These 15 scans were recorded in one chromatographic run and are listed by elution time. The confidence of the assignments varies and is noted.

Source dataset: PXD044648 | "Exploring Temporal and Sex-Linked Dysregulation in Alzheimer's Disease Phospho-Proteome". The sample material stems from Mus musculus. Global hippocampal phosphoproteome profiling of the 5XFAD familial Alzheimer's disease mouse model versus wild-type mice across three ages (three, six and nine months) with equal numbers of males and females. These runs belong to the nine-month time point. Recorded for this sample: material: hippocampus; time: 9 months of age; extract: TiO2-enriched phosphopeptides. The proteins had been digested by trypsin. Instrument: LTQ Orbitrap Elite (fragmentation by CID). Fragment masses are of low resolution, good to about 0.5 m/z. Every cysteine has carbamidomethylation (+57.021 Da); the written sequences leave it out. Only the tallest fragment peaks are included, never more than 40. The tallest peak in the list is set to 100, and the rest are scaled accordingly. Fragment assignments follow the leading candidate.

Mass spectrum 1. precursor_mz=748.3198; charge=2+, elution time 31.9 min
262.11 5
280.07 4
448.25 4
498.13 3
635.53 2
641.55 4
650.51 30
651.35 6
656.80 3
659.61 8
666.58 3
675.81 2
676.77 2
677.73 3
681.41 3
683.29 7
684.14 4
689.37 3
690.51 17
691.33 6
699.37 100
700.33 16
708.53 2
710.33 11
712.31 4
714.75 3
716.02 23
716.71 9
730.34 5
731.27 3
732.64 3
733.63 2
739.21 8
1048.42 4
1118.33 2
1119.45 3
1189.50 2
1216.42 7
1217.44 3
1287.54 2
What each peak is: 262.11: b3-H2O; 280.07: b3; 448.25: b5; 498.13: y4; 699.37: prec-H3PO4++; 712.31: b7; 739.21: prec-H2O++; 1048.42: y9; 1119.45: y10; 1189.50: y12-H3PO4; 1216.42: y11; 1217.44: y11 iso1; 1287.54: y12
ID: HAAPAPS(+79.97)AKSS(+79.97)PSK (0.50); HAAPAPS(+79.97)AKSSPS(+79.97)K (0.20); HAAPAPSAKS(+79.97)S(+79.97)PSK (0.10)

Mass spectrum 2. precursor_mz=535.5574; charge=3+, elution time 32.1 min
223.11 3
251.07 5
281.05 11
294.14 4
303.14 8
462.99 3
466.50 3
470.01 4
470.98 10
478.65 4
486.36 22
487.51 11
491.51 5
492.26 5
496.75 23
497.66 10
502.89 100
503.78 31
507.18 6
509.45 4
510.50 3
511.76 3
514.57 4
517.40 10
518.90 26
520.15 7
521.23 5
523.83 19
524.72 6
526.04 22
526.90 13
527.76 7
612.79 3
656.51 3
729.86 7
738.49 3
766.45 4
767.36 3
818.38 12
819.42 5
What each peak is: 294.14: b2; 502.89: prec-H3PO4+++; 509.45: y4; 656.51: y11++; 729.86: b12++; 738.49: y7
ID: RHS(+79.97)YENDGGQPHK (0.50); RHSY(+79.97)ENDGGQPHK (0.50)

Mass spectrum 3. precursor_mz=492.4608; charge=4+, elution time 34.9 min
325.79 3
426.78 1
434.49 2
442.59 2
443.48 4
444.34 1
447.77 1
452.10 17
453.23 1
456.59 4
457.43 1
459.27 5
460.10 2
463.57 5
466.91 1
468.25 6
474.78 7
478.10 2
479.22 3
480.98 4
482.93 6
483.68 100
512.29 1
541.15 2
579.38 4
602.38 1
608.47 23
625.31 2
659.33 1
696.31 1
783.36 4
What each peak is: 325.79: y5++; 541.15: y14+++; 579.38: y15+++; 608.47: y16+++
ID: GSSDGRGS(+79.97)DSESDLPHRK (0.35); GSSDGRGSDS(+79.97)ESDLPHRK (0.30); GSSDGRGSDSES(+79.97)DLPHRK (0.10); GS(+79.97)SDGRGSDSESDLPHRK (0.10)

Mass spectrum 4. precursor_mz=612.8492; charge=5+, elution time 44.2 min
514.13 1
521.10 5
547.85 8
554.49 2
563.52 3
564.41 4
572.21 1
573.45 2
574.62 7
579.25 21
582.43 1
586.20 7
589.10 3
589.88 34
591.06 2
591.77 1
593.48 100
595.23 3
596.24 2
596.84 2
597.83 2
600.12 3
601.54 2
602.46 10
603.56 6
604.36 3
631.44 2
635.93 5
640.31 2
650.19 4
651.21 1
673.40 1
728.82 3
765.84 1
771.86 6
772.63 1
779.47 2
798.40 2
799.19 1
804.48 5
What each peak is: 593.48: prec-H3PO4^5; 650.19: y6; 651.21: y6 iso1
ID: EEEDKEDEEKPKIEDVGS(+79.97)DEEDDSGK (0.55); EEEDKEDEEKPKIEDVGSDEEDDS(+79.97)GK (0.05)

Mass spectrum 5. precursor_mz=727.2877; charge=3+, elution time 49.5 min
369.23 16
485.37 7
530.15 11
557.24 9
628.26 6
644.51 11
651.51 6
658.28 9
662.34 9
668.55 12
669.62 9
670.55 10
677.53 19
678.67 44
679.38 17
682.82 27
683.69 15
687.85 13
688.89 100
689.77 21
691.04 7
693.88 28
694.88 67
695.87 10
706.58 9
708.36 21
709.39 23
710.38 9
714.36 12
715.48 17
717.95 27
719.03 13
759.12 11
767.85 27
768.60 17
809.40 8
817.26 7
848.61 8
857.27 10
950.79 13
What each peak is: 369.23: y3; 485.37: y8++; 557.24: b12-H3PO4++; 628.26: b5-H2O; 687.85: b14-H3PO4++; 691.04: y13++; 694.88: prec-H3PO4+++; 708.36: y6; 767.85: y15++; 809.40: y7; 857.27: b17-H3PO4++; 950.79: y18++
ID: (+42.01)-AS(+79.97)PTS(+79.97)PGPEGGACTPQNPPR (0.70); (+42.01)-AS(+79.97)PT(+79.97)SPGPEGGACTPQNPPR (0.10); (+42.01)-ASPT(+79.97)S(+79.97)PGPEGGACTPQNPPR (0.05)

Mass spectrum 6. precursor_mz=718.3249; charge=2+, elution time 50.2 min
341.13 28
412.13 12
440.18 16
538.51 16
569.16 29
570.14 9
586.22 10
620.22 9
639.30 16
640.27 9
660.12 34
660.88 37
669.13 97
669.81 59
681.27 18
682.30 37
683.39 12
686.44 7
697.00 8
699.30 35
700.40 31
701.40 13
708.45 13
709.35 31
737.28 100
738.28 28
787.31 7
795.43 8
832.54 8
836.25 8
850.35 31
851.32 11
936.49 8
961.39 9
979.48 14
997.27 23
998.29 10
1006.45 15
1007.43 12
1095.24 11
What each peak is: 341.13: b3-NH3; 440.18: b4-NH3; 569.16: b5-NH3; 570.14: b5-NH3 iso1; 586.22: b5; 639.30: y6-H3PO4; 669.13: prec-H3PO4++; 681.27: b6-H2O; 682.30: b6-NH3; 683.39: b6-NH3 iso1; 699.30: b6; 709.35: prec-H2O++; 737.28: y6; 738.28: y6 iso1; 832.54: y7-H2O; 850.35: y7; 851.32: y7 iso1; 961.39: y8-H2O; 979.48: y8
ID: QNDVEIPS(+79.97)PTQK (0.80); QNDVEIPSPT(+79.97)QK (0.10)

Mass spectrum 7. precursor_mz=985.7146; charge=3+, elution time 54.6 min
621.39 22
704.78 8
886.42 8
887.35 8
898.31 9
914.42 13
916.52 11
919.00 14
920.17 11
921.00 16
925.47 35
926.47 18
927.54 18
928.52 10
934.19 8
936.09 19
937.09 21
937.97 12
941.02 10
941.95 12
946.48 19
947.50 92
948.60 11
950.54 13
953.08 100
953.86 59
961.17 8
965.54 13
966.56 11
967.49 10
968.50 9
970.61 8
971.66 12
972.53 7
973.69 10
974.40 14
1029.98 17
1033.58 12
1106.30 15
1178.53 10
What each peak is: 621.39: y11++; 704.78: y12++; 925.47: y16++; 953.08: prec-H3PO4+++; 1033.58: y18++; 1106.30: b11
ID: GGSLGCQTETDPDTQS(+79.97)PPYM(+15.99)GATS(+79.97)PPK (0.50); GGSLGCQTETDPDTQS(+79.97)PPYM(+15.99)GAT(+79.97)SPPK (0.05)

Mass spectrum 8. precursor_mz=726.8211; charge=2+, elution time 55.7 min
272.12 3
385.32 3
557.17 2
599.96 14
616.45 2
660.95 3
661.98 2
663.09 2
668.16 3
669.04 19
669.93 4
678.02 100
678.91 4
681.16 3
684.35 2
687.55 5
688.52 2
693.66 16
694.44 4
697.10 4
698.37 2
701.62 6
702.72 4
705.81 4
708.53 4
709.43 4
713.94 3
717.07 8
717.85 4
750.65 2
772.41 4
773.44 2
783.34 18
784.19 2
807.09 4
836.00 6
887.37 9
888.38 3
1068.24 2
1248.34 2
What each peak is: 272.12: y2; 385.32: y3; 599.96: y11++; 678.02: prec-H3PO4++; 681.16: b6; 772.41: y7; 773.44: y7 iso1; 887.37: y8; 888.38: y8 iso1; 1068.24: b10
ID: SS(+79.97)PTLDSANDLPR (0.70); S(+79.97)SPTLDSANDLPR (0.30)

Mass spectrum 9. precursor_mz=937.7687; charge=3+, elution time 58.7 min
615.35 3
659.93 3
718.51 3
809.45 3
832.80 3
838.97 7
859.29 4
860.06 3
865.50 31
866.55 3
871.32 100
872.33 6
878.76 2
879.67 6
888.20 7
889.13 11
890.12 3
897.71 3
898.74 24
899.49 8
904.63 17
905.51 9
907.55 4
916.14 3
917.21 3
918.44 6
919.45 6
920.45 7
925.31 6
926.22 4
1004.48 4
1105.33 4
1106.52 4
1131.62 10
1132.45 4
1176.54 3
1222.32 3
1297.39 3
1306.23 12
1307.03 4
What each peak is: 871.32: y25+++; 904.63: b17++; 907.55: y19-H3PO4++; 1004.48: y10; 1131.62: y22++; 1176.54: y12; 1222.32: y23++; 1306.23: y25++
ID: TVPAT(+79.97)PPRTGS(+79.97)PLTVATGNDQAATEAK (0.60); TVPAT(+79.97)PPRTGSPLT(+79.97)VATGNDQAATEAK (0.10); T(+79.97)VPATPPRTGS(+79.97)PLTVATGNDQAATEAK (0.05); TVPAT(+79.97)PPRT(+79.97)GSPLTVATGNDQAATEAK (0.05)

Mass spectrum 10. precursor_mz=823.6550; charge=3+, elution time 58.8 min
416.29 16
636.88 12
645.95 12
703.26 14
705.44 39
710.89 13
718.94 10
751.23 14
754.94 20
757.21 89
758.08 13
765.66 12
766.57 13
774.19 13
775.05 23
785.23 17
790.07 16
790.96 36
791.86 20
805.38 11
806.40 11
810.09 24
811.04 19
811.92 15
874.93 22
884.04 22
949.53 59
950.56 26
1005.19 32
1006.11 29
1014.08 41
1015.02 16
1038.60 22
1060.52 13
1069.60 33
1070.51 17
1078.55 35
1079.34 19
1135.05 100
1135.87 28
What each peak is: 636.88: y10++; 703.26: b6; 705.44: y11++; 754.94: y12++; 757.21: y18+++; 790.96: prec-H3PO4+++; 874.93: y14-H2O++; 884.04: y14++; 949.53: y15++; 1014.08: y16++; 1060.52: b9; 1078.55: y17++; 1135.05: y18++
ID: AELEEMEEVHPS(+79.97)DEEEEETK (0.50); AELEEMEEVHPSDEEEEET(+79.97)K (0.35)

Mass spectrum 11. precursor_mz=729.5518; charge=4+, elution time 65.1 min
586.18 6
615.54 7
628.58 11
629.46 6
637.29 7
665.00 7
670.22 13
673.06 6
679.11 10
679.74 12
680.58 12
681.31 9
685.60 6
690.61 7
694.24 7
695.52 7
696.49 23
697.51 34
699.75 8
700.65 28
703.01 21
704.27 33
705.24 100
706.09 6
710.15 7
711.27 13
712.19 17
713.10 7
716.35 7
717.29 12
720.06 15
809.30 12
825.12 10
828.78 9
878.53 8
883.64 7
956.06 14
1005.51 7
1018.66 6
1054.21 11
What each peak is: 681.31: y6; 705.24: prec-H3PO4++++; 711.27: b8-H3PO4; 809.30: y7 or b8; 878.53: y15++; 956.06: b17++; 1018.66: y17++; 1054.21: y18++ or b19++
ID: TEGDS(+79.97)PAAALS(+79.97)PQMHQEPVQQDFSGK (0.75); T(+79.97)EGDSPAAALS(+79.97)PQMHQEPVQQDFSGK (0.10)

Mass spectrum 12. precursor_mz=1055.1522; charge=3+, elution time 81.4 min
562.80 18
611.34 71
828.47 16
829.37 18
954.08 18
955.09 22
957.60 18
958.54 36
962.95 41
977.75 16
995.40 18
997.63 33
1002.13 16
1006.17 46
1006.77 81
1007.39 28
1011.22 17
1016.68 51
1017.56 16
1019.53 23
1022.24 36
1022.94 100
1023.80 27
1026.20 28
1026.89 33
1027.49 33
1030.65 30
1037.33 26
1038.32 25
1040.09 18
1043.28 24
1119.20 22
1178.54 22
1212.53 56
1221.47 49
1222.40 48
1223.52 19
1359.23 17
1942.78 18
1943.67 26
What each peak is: 611.34: y10++; 828.47: y7 or b8; 957.60: y8; 962.95: b18-H2O++; 1002.13: y17-H2O++; 1011.22: y17++; 1022.94: prec-H3PO4+++; 1119.20: y19++; 1221.47: y10; 1222.40: y10 iso1; 1942.78: b18; 1943.67: b18 iso1
ID: ATTPQLTDVSEDLDQQSLPS(+79.97)EPEEALNR (0.55)

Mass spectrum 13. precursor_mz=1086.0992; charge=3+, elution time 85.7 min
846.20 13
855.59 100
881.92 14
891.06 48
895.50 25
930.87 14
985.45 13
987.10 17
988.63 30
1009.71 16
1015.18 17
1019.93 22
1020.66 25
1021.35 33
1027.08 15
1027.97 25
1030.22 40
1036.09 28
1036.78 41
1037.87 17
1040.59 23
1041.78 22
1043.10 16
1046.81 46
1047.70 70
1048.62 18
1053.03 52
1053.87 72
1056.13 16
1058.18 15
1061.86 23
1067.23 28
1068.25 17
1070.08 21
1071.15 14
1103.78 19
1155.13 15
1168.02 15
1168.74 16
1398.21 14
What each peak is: 895.50: y17++; 930.87: y18++; 988.63: y19++; 1053.87: prec-H3PO4+++; 1070.08: y20++
ID: (+42.01)-ASES(+79.97)DTEEFYDAPEDVHLGTGYPVGS(+79.97)PGK (0.20); (+42.01)-AS(+79.97)ESDTEEFYDAPEDVHLGTGYPVGS(+79.97)PGK (0.20); (+42.01)-ASESDT(+79.97)EEFYDAPEDVHLGTGYPVGS(+79.97)PGK (0.10)

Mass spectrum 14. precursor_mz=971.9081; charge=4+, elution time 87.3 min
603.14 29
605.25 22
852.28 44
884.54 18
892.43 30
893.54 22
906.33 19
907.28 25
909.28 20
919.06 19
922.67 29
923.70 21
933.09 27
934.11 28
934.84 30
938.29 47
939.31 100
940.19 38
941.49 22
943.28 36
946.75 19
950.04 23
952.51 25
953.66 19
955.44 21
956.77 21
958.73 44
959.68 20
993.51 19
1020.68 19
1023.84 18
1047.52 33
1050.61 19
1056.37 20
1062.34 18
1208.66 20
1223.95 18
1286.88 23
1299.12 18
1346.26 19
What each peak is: 603.14: b6-H3PO4; 605.25: y5; 906.33: y8; 1020.68: y9; 1023.84: b19++; 1286.88: y24++
ID: S(+79.97)MSEDAGPQESNPSADDFTSESTSDVLNTSLETVTR (0.15); SMSEDAGPQES(+79.97)NPSADDFTSESTSDVLNTSLETVTR (0.10); SMS(+79.97)EDAGPQESNPSADDFTSESTSDVLNTSLETVTR (0.10); SMSEDAGPQESNPSADDFTSESTS(+79.97)DVLNTSLETVTR (0.05)

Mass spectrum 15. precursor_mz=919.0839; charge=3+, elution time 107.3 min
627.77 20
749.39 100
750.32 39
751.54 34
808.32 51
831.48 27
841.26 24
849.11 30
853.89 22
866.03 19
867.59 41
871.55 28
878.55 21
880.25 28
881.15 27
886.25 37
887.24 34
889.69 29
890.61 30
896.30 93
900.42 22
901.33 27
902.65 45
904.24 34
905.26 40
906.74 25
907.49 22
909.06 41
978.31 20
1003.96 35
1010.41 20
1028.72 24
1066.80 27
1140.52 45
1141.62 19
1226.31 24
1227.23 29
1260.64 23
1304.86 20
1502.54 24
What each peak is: 749.39: y7; 750.32: y7 iso1; 808.32: b14++; 853.89: y15++; 866.03: b15++; 878.55: y8-H2O; 886.25: prec-H3PO4+++; 896.30: y8; 1003.96: b17++; 1140.52: y10; 1141.62: y10 iso1; 1226.31: b21++; 1260.64: b11 or b22-H2O++; 1304.86: y23-H2O++ or b23++; 1502.54: b13
ID: ESETFSDSS(+79.97)PIEIIDEFPTFVSAK (0.40); ESETFS(+79.97)DSSPIEIIDEFPTFVSAK (0.15); ES(+79.97)ETFSDSSPIEIIDEFPTFVSAK (0.15); ESETFSDS(+79.97)SPIEIIDEFPTFVSAK (0.10)